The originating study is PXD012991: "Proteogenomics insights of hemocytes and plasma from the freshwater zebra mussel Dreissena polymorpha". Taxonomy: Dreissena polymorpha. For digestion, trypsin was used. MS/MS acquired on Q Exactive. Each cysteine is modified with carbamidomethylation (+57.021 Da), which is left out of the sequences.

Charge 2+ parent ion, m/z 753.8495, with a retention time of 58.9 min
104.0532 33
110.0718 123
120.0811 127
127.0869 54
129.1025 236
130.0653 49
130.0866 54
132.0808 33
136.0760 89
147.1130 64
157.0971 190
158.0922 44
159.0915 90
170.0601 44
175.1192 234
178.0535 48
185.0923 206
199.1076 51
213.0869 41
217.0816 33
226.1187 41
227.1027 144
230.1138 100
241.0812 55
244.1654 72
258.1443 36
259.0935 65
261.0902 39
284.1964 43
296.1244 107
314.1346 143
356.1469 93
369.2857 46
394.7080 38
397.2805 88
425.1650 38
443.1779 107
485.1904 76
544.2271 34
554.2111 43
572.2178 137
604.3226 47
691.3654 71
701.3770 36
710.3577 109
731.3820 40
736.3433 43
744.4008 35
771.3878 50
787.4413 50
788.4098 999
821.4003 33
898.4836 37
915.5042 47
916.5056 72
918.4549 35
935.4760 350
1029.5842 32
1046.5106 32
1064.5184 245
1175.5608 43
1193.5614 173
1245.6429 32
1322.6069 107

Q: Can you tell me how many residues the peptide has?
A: 13 residues.

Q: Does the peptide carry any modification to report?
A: No modification to report.

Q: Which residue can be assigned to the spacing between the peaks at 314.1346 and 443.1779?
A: Delta = 129.0433; match: glutamate (E) (residue mass 129.0426).

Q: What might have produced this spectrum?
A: SPEEEFPSGMLQR
Assignment confidence: 0.99
Close rivals: none

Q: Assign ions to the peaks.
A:
Imm-M	104.0532
Imm-F	120.0811
a2	157.0971
y1-NH3	158.0922
y1	175.1192
b2	185.0923
internal PE-CO	199.1076
internal PE	227.1027
internal EE-H2O	241.0812
internal EE	259.0935
b3-H2O	296.1244
b3	314.1346
internal PEE	356.1469
y7²⁺	394.7080
b4-H2O	425.1650
b4	443.1779
internal PEEE	485.1904
a5	544.2271
b5-H2O	554.2111
b5	572.2178
y5	604.3226
y7-NH3	771.3878
y7	788.4098
y8-NH3	918.4549
y8	935.4760
y9-H2O	1046.5106
y9	1064.5184
y10-H2O	1175.5608
y10	1193.5614
y11	1322.6069

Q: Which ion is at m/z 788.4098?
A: Peak m/z 788.4098 -> y7: the last 7 residues (PSGMLQR), charge 1+.

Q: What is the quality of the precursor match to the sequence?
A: Taking 753.8483 as the calculated m/z, the error equals +1.6 ppm.